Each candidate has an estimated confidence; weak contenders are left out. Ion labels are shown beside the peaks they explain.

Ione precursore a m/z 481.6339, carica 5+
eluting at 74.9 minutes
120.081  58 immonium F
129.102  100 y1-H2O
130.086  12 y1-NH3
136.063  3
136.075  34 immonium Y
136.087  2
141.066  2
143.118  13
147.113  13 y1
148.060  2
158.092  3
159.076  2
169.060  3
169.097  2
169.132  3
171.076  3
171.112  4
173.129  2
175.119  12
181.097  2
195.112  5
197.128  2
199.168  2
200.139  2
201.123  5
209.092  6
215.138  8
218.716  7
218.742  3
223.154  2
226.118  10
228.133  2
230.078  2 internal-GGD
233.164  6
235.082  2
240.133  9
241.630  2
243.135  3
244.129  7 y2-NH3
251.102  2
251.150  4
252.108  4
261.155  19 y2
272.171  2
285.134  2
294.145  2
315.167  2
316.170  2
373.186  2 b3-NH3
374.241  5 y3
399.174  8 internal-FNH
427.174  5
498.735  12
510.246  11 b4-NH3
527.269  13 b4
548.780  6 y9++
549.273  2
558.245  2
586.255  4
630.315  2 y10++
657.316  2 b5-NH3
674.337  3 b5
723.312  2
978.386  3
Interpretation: KFNHFIEGGDYGNREEHINK
Estimated confidence: 90%
Other contenders: n/a
Mods: none
Formula: C106H154N32O33
Calculated monoisotopic mass: 2403.1356 Da
Precursor mass error: -1.0 ppm
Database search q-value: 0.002
Precursor neutral mass: 2403.133 Da
Order taken from the database: K1-H4, I6-D10, G12-H17

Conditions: Proteolysis was carried out with trypsin. Mass spectrometer: Q Exactive. Fragmentation method: HCD.